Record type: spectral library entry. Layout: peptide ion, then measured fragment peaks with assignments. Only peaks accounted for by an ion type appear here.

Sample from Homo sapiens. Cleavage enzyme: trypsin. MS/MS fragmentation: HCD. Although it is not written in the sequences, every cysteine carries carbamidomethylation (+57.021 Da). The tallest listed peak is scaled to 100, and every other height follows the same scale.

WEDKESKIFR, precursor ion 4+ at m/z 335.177
650.399=5 y5
563.368=5 y4
435.273=66 y3
381.220=14 y6-18(2+)
325.703=14 y5(2+)
322.188=100 y2
305.161=11 y2-17
218.140=5 y3(2+)
175.120=49 y1
159.092=17 Imm-W
158.093=6 y1-17
120.081=9 Imm-F
Estimated probability: 99%